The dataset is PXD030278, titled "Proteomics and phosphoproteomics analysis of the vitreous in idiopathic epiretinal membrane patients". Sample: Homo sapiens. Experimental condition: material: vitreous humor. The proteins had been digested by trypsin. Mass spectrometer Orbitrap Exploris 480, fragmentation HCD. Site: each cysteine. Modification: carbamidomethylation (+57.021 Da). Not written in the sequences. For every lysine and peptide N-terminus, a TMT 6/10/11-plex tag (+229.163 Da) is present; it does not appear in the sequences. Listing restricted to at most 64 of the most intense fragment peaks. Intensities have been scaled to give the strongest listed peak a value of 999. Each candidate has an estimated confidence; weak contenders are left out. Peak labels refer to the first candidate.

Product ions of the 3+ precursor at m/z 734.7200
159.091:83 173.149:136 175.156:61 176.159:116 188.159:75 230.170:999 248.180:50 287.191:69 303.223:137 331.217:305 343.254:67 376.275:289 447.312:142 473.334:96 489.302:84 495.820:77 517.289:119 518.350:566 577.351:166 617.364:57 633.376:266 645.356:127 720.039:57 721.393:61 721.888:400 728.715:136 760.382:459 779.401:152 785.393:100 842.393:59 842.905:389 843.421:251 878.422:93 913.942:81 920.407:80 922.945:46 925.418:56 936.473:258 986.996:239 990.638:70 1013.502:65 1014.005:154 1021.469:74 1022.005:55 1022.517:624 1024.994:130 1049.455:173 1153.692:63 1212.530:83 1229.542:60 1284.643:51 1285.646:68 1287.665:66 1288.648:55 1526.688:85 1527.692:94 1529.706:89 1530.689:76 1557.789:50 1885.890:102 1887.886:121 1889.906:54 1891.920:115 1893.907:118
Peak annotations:
cleaved tag	230.170
y3+	518.350
b4+	760.382
y8++	721.888
b9++	842.905
b1+	331.217
y1+	376.275
y4+	633.376
y11++	936.473
b6+	1049.455
y6++	577.351
y9++	779.401
y2+	447.312
a1+	303.223
precursor-H2O+++	728.715
b3+	645.356
b8++	785.393
b10++	878.422
a2+	489.302
imm W	159.091
b11++	913.942
b5+	920.407
y5++	495.820
y5+	990.638
y6+	1153.692
a3+	617.364
y9+	1557.789
Best candidate: TWQDCEYKDAAK
Probability: 99%
Modifications: only the fixed ones
Calculated mass: 2201.1395 Da
Share of listed intensity explained: 60%
Cleavages seen: 10 of 11
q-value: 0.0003
Protein: Kininogen-1 (KNG1, P01042)
Measured neutral mass: 2201.138 Da